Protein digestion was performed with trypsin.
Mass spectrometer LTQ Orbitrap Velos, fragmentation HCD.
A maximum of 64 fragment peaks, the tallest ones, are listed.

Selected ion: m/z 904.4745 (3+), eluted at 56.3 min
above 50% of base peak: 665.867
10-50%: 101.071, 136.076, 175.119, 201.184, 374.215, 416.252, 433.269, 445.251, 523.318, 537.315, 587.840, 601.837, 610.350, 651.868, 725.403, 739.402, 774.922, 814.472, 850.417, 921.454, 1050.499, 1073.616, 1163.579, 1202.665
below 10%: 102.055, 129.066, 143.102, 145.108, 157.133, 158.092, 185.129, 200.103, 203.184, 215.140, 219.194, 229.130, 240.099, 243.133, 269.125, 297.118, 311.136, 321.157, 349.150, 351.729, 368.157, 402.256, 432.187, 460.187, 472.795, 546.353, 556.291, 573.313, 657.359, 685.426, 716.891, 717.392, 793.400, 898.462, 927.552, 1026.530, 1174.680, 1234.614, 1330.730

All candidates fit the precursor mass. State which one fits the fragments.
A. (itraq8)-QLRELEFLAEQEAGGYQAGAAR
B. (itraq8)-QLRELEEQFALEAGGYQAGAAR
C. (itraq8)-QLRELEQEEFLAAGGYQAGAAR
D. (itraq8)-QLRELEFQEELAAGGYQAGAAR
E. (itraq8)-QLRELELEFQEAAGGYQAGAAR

B, (itraq8)-QLRELEEQFALEAGGYQAGAAR. How many b and y ions match? 15 for A, 23 for B, 16 for C, 16 for D and 14 for E.

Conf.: 99%
Assigned peaks: 175.12 (y1), 374.22 (y4), 445.25 (y5), 573.31 (y6), 793.40 (y8), 850.42 (y9), 921.45 (y10), 1050.50 (y11), 1163.58 (y12), 1234.61 (y13), 433.27 (b1), 546.35 (b2), 351.73 (b3(2+)), 416.25 (b4(2+)), 472.80 (b5(2+)), 1073.62 (b6), 537.32 (b6(2+)), 1202.67 (b7), 601.84 (b7(2+)), 1330.73 (b8), 665.87 (b8(2+)), 739.40 (b9(2+)), 774.92 (b10(2+)), 158.09 (y1-NH3), 229.13 (y2-NH3), 556.29 (y6-NH3), 685.43 (b3-NH3), 814.47 (b4-NH3), 927.55 (b5-NH3), 657.36 (b8-NH3(2+)), 1174.68 (a7), 898.46 (p-H2O(3+)), 129.07 (int. AG), 157.13 (int. AL-CO), 185.13 (int. AL), 200.10 (int. QA), 215.14 (int. EL-CO), 243.13 (int. EL), 349.15 (int. GYQ), 101.07 (imm. Q), 102.06 (imm. E), 136.08 (imm. Y)